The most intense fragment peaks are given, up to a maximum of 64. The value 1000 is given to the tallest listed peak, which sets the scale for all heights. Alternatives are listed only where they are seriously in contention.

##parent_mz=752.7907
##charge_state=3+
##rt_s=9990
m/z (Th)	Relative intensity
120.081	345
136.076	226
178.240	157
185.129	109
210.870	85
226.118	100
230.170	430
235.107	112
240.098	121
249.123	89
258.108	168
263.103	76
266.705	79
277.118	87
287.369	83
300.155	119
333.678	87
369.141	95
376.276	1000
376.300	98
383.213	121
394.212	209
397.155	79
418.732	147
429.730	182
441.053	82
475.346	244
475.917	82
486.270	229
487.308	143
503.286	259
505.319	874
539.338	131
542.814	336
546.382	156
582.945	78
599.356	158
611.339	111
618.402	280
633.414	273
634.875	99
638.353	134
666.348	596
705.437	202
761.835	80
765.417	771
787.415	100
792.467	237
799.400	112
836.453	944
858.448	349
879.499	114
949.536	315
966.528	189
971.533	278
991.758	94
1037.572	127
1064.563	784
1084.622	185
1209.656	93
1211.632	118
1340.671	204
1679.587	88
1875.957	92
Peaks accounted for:
- cleaved tag, 230.170
- y1, 376.276
- y2, 475.346
- y3, 546.382
- y4, 633.414
- b6, 787.415
- b7, 858.448
- b8, 971.533
- b9, 1084.622
Peptide: [TMT6plex]-GESVQGALILAELLSAVK[TMT6plex] (90%)
PTMs: a TMT 6/10/11-plex tag on the N-terminus and a TMT 6/10/11-plex tag on K18
Molecular formula: C96[13C]8H180N22[15N]2O30
Monoisotopic mass: 2255.3506 Da
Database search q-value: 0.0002
Protein: Transmembrane protein 87A (TMEM87A, A0ABI7YX15)
Location: 291-308
Neutral mass: 2255.350 Da

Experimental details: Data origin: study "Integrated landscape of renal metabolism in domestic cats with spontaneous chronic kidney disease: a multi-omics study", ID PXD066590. Material from Felis catus was analysed. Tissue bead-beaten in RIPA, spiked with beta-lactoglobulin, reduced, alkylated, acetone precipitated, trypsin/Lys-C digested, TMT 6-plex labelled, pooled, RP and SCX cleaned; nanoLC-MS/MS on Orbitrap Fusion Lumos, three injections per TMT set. Enzymatic digestion was performed using trypsin. Run on Orbitrap Fusion Lumos.